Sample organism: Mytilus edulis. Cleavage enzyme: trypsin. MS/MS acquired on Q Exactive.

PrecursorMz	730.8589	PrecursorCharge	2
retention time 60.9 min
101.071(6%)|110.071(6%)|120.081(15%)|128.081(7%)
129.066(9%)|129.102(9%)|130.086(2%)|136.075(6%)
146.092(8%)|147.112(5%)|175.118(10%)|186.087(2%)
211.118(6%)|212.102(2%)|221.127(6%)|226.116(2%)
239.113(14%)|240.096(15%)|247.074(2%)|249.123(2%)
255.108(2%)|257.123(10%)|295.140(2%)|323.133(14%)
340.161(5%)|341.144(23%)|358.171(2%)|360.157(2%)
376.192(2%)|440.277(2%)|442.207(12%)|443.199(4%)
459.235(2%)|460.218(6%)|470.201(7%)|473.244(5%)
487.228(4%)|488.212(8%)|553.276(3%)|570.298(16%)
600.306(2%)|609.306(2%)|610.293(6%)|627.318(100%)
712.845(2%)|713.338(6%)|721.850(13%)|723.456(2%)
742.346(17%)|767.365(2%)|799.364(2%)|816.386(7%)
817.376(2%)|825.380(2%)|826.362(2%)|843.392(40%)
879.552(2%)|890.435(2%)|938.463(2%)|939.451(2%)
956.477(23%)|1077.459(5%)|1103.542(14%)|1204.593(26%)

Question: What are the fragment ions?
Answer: 101.071 -> a1; 120.081 -> imm(F); 175.118 -> y1; 221.127 -> TF-CO internal; 239.113 -> b2-H2O; 240.096 -> b2-NH3; 249.123 -> TF internal; 257.123 -> b2; 340.161 -> b3-H2O; 341.144 -> b3-NH3; 358.171 -> b3; 376.192 -> y3; 473.244 -> y4; 487.228 -> b4-H2O; 488.212 -> b4-NH3; 553.276 -> y5-NH3; 570.298 -> y5; 600.306 -> b5-H2O; 609.306 -> y6-H2O; 610.293 -> y6-NH3; 627.318 -> y6; 721.850 -> precursor-H2O^2+; 742.346 -> y7; 816.386 -> b7-H2O; 817.376 -> b7-NH3; 825.380 -> y8-H2O; 826.362 -> y8-NH3; 843.392 -> y8; 938.463 -> y9-H2O; 939.451 -> y9-NH3; 956.477 -> y9; 1103.542 -> y10; 1204.593 -> y11

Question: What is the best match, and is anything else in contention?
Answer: QQTFLTDGPPSNR [secure]

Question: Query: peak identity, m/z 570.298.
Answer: m/z 570.298, ion y5, the last 5 residues (PPSNR), charge 1+.

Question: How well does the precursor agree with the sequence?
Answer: With a calculated m/z of 730.8601, the error comes to -1.6 ppm.

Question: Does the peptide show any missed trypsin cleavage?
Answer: None.

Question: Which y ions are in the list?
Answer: y1, y3, y4, y5, y6, y7, y8, y9, y10 and y11.